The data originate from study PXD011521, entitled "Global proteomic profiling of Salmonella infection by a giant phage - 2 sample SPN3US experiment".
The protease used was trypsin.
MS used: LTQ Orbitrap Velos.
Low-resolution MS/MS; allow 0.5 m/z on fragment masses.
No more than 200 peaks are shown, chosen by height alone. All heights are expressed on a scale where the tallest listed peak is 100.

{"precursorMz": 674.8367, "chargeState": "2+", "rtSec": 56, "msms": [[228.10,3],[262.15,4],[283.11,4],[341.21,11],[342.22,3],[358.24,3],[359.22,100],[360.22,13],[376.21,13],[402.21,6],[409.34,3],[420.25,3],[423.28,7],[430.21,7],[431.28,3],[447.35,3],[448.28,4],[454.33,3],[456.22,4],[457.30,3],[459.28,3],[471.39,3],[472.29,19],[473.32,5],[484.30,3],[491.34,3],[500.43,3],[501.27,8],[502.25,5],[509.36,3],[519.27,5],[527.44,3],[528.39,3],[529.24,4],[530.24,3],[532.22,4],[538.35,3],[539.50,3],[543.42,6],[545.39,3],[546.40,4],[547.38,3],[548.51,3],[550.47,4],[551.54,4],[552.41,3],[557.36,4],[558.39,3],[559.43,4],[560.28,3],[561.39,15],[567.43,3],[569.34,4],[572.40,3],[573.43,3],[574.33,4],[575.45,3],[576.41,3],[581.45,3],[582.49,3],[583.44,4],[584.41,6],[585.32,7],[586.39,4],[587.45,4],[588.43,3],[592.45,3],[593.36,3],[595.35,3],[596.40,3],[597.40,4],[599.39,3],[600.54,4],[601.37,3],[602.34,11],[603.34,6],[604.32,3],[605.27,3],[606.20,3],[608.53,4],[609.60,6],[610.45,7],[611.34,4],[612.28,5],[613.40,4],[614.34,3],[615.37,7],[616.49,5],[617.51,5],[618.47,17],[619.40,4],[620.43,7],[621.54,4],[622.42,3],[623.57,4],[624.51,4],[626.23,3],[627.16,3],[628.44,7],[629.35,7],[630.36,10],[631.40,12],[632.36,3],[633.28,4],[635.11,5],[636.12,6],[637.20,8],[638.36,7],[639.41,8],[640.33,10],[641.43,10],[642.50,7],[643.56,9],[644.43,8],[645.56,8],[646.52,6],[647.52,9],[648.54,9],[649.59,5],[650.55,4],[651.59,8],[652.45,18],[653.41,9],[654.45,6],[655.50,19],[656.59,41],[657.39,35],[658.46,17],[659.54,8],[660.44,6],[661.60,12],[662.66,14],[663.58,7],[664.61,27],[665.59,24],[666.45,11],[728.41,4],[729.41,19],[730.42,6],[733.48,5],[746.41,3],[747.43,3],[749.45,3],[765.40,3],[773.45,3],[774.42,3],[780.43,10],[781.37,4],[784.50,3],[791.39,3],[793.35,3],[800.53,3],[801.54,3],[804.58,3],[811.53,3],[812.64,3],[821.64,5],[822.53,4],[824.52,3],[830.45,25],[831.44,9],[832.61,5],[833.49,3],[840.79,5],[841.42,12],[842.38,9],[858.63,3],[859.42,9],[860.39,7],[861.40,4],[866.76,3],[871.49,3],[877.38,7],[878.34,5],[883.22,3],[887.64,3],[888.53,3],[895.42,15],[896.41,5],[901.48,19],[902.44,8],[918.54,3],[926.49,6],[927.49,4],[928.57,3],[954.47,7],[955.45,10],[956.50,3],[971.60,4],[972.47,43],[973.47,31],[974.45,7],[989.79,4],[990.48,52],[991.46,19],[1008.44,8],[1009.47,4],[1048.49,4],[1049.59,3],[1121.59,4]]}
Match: EGNFATGSLIPDK, 0.99
Mods: none
Elemental formula: C59H93N15O21
Precursor error: -6.1 ppm
Residues whose order the peaks leave open: E1-F4, G7-S8, D12-K13
Peak labels: 262.15 y2; 283.11 b3-18; 341.21 y3-18; 359.22 y3; 360.22 y3 13C; 430.21 b4-18; 472.29 y4; 473.32 y4 13C; 501.27 b5-18; 519.27 b5; 585.32 y5; 602.34 b6-18; 603.34 b6-18 13C; 729.41 y7; 730.42 y7 13C; 830.45 y8; 831.44 y8 13C; 859.42 b9-18; 877.38 b9; 878.34 b9 13C; 901.48 y9; 902.44 y9 13C; 972.47 b10-18; 973.47 b10-18 13C; 990.48 b10; 991.46 b10 13C